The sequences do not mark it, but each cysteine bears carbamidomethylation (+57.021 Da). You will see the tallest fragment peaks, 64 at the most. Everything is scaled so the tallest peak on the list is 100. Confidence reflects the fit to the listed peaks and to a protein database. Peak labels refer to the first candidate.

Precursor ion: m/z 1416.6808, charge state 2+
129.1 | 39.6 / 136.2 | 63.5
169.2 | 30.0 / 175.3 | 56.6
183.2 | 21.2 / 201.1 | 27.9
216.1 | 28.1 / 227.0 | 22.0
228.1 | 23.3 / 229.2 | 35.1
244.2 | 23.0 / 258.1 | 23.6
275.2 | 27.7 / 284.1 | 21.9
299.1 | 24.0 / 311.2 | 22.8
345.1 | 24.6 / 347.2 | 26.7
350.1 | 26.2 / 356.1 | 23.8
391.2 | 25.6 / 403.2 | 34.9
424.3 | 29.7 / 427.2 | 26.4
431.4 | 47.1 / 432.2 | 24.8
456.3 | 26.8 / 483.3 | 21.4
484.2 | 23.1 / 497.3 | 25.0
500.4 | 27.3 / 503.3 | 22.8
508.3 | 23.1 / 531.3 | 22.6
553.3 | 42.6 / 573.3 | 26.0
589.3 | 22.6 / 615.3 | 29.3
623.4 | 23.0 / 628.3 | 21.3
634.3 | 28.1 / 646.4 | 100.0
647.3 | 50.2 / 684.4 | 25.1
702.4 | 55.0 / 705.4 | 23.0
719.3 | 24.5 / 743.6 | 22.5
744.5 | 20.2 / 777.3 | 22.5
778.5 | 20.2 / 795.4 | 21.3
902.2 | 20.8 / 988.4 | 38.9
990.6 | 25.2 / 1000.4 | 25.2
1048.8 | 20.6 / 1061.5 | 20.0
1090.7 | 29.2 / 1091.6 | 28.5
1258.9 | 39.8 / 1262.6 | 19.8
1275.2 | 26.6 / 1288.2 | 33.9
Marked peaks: 175.3 -> y(1); 391.2 -> y(3); 634.3 -> y(6); 705.4 -> y(7); 990.6 -> y(10); 1061.5 -> y(11); 743.6 -> y(15)++; 350.1 -> b(3); 795.4 -> b(7); 1090.7 -> b(10); 275.2 -> b(2)-H2O; 431.4 -> b(4)-H2O; 646.4 -> b(6)-H2O; 777.3 -> b(7)-H2O; 508.3 -> a(5); 136.2 -> Imm-Y; 647.3 -> b(6)-H2O 13C
Match: EYGVSQMPVVGAEPPVMAGEVAGSVSER
Estimated confidence: 90%
Also possible: nothing close
PTMs: none
Calculated monoisotopic mass: 2831.3470 Da
Error: +0.0 ppm
Cleavages seen: 10 of 27
Order not fixed by the main ion series: E1-G3, V4-M7, P8-V10, G11-E13, P14-M17, G19-V21, G23-V25, S26-E27

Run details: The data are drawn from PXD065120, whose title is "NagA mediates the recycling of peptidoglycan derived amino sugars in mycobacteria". Sample from Mycolicibacterium smegmatis. Conditions of this sample: material: whole cells; medium: Middlebrook 7H9; time: mid-exponential phase (OD600 0.8); genotype: wild type. Enzyme used for proteolysis: trypsin. Instrument for these spectra: Orbitrap Fusion. MS2 resolution: low (0.5 m/z tolerance).